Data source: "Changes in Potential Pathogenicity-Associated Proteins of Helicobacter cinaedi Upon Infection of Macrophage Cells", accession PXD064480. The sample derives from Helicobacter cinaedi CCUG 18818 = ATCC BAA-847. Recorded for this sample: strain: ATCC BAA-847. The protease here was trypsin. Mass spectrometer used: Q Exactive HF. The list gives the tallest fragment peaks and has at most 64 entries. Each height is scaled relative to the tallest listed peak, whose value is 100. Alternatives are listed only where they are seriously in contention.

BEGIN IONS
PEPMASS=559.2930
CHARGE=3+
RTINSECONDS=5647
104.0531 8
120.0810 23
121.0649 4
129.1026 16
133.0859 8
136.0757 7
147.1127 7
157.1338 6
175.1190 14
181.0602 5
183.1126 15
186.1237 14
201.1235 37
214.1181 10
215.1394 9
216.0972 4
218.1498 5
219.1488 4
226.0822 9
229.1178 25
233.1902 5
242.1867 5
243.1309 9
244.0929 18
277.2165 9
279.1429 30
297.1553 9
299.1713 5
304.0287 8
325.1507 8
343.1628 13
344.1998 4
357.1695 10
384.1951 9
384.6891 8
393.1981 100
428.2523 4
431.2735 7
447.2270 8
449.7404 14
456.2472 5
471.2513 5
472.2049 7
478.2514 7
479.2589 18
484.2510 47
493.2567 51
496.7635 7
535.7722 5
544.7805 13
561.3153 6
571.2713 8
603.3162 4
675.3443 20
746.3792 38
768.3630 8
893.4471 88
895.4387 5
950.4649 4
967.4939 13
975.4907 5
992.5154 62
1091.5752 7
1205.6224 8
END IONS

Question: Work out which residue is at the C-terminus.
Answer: R, that is, arginine.

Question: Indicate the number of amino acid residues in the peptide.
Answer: Peptide length = 14 residues.

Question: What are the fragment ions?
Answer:
* 120.0810 = imm. F
* 175.1190 = y1
* 201.1235 = a2
* 229.1178 = b2
* 325.1507 = ENV-H2O internal
* 343.1628 = ENV internal
* 431.2735 = y3
* 447.2270 = y7^2
* 456.2472 = IENV internal
* 472.2049 = DIEN internal
* 496.7635 = y8^2
* 603.3162 = y10^2
* 675.3443 = y5
* 746.3792 = y6
* 893.4471 = y7
* 975.4907 = y8-NH3
* 992.5154 = y8
* 1091.5752 = y9
* 1205.6224 = y10

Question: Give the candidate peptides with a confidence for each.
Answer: LDIENVVFADEQKR, probability 99%

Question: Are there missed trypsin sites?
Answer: Count: 1. Location: after K13.

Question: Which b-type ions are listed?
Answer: b2.

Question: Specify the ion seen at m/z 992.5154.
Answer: For m/z 992.5154, the assignment is y8: the last 8 residues (VFADEQKR), charge 1+.